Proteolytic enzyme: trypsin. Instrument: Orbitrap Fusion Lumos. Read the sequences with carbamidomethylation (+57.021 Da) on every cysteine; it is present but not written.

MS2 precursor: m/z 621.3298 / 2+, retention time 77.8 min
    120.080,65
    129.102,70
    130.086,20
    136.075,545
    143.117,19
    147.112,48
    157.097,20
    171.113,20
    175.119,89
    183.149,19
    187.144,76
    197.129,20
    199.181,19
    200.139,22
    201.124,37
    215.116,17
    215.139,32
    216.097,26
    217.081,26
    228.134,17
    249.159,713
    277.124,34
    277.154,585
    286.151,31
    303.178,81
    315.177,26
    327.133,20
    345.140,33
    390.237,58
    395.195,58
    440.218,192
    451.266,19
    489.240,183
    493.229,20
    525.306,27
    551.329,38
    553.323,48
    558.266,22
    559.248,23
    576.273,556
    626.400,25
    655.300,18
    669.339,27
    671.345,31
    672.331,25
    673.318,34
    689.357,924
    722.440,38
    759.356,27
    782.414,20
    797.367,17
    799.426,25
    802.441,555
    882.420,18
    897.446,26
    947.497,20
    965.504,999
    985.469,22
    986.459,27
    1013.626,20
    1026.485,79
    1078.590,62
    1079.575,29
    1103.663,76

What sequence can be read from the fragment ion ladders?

Taking the precursor at m/z 621.3298 with its charge of 2+, we get a neutral mass of 1240.645 Da.

y series, reading in from the C-terminus, initial value water plus a proton (19.018):
y1 175.119: +156.101 = R
y 303.178: +128.059 = a gap that could be Q, or A + G
y 489.240: +186.062 = a gap that could be W, or A + D, or E + G
y 576.273: +87.033 = S
y 689.357: +113.084 = L/I
y 802.441: +113.084 = L/I
y 965.504: +163.063 = Y
y 1078.590: +113.086 = L/I
The last y ion falls 163.06 short of MH+, which corresponds to Y

From a start of one proton (1.007), the b ions read from the N-terminal end:
b2 277.154: +276.147 = a gap that could be L/I + Y
b3 440.218: +163.064 = Y

Putting the steps together: YLYLLS(186.062 Da)(128.059 Da)R. This is not a full sequence. I and L are not distinguished.

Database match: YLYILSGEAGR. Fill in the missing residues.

186.062 Da is GE, whose residues add up to 186.064.
128.059 Da is AG, whose residues add up to 128.059.
The whole peptide comes to 1240.645 Da, against 1240.645 measured.

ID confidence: 0.99
Fragment annotation: 175.119 is y1, 303.178 is y3, 489.240 is y5, 576.273 is y6, 689.357 is y7, 802.441 is y8, 965.504 is y9, 1078.590 is y10, 277.154 is b2, 440.218 is b3, 215.116 is y2-NH3, 286.151 is y3-NH3, 558.266 is y6-H2O, 559.248 is y6-NH3, 671.345 is y7-H2O, 672.331 is y7-NH3, 947.497 is y9-H2O, 249.159 is a2, 201.124 is internal LS, 345.140 is internal SGEA, 390.237 is internal LYI, 136.075 is immonium Y